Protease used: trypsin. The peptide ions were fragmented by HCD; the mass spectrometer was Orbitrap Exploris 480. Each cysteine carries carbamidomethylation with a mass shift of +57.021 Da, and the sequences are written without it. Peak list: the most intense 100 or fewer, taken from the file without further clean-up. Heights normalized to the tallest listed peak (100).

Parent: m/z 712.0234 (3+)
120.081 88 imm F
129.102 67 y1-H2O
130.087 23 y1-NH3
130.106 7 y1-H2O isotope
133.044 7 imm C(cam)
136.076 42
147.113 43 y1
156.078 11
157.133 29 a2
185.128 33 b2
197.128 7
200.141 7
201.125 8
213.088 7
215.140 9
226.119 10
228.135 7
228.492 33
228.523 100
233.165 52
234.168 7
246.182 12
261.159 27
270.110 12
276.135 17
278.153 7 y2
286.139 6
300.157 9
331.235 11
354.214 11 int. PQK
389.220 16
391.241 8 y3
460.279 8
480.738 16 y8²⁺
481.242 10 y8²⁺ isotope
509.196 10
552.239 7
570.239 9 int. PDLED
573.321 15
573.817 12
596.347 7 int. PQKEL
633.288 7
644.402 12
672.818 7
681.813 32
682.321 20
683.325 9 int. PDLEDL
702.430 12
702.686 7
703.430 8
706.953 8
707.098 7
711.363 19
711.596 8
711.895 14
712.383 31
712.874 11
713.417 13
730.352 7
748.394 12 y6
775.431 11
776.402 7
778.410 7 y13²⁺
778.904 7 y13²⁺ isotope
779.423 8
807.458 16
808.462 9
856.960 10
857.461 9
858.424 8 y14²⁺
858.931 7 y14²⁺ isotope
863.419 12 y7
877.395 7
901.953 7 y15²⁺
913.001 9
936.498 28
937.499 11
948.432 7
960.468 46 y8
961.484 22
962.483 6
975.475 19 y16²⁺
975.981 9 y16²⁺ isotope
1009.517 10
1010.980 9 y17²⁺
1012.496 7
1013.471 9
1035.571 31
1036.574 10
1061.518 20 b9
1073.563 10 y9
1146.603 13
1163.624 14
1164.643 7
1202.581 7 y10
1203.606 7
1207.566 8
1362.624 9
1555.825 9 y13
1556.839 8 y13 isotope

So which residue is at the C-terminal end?
Residue: lysine (K).

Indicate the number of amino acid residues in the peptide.
It has 18 residues.

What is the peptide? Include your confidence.
IAFSCPQKELPDLEDLMK
ID confidence: 99%